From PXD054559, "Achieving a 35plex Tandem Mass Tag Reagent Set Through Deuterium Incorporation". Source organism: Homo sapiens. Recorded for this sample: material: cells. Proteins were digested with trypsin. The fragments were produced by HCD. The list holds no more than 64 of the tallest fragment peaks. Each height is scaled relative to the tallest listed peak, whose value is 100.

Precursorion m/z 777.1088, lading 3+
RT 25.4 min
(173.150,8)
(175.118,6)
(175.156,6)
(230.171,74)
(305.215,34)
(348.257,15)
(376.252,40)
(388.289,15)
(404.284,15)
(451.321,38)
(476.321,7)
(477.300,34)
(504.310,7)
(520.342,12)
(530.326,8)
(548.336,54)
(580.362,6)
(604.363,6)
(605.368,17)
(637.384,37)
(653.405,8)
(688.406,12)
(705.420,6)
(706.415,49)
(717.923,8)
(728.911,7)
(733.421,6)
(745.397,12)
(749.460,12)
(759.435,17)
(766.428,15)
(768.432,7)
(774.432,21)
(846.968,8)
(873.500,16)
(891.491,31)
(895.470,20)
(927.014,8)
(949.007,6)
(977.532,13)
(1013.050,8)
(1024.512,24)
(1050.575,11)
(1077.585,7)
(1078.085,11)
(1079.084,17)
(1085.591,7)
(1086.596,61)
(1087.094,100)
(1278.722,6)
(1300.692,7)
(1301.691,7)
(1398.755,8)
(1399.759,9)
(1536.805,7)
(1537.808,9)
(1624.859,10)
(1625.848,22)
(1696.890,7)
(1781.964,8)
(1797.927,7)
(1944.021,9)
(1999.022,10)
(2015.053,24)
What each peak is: 548.34 is b3, 376.25 is b1, 451.32 is y1, 637.38 is y3, 477.30 is b2, 305.22 is whole tag, 891.49 is y10 2+, 1024.51 is y6, 774.43 is b5, 895.47 is y5, 873.50 is b6, 348.26 is a1, 766.43 is y4, 977.53 is y12 2+, 520.34 is a3, 717.92 is b8 2+, 530.33 is b3-H2O, 927.01 is y11 2+, 1781.96 is y10, 846.97 is b10 2+, 653.41 is b7 2+, 728.91 is y7 2+, 580.36 is y2
ID: (tmtpro)-ATAPEVK(tmtpro)EEEGEK(tmtpro), confident, 99%
Modifications: a TMTpro tag on the N-terminus, a TMTpro tag on K7 and a TMTpro tag on K13; Calculated mass: 2328.2994 Da; Neutral mass: 2328.305 Da; Stretches of unproven order: P4-E5